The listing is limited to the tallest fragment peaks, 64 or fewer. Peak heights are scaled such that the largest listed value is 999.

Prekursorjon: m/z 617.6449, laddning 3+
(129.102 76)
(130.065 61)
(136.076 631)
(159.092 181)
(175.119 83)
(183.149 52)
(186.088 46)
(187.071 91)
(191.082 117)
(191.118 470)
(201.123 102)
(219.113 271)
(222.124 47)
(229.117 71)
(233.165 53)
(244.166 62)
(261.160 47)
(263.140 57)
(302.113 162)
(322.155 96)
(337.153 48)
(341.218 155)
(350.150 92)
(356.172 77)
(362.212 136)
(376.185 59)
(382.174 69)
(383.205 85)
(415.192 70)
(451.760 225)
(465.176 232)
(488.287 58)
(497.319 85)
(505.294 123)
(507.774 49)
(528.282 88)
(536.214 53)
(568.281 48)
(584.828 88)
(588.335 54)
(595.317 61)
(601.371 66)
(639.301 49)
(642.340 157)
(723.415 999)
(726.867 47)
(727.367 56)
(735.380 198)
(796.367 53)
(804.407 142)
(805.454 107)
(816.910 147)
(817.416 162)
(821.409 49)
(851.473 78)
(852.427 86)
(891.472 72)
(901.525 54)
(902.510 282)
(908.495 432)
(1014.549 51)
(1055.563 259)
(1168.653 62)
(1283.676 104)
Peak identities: {"y1-H2O": 129.102, "immonium Y": 136.076, "immonium W": 159.092, "GQ internal": 186.088, "a2": 191.118, "DL-CO internal": 201.123, "b2": 219.113, "DL internal": 229.117, "LF-CO internal": 233.165, "y2": 244.166, "LF internal": 261.160, "WD internal": 302.113, "YW-CO internal": 322.155, "y3": 341.218, "YW internal": 350.150, "y6 2+": 362.212, "DLF internal": 376.185, "b3": 382.174, "PER internal": 383.205, "YWD internal": 465.176, "y4": 497.319, "y9 2+": 528.282, "AYWD internal": 536.214, "y10 2+": 584.828, "y11 2+": 642.340, "y6": 723.415, "y12-NH3 2+": 726.867, "y12-NH3 2+ iso1": 727.367, "y12 2+": 735.380, "b6": 796.367, "y13 2+": 816.910, "y13 2+ iso1": 817.416, "y7": 851.473, "y14 2+": 852.427, "y8-NH3": 891.472, "y8": 908.495, "y9": 1055.563, "y10": 1168.653, "y11": 1283.676}
Top hit: FAYWDLFGQPERPPK [firm, 99%]
Modifications: none | Theoretical neutral mass: 1849.9152 Da | Mass error: -1.2 ppm | Explained intensity: 75% | Cleavages seen: 12 of 14 | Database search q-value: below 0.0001

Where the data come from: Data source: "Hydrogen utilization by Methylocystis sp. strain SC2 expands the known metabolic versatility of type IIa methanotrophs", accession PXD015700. Sample source (organism): Methylocystis hydrogenophila. The sample: strain: SC2; material: cells. The digest was prepared with trypsin. Measured on Q Exactive.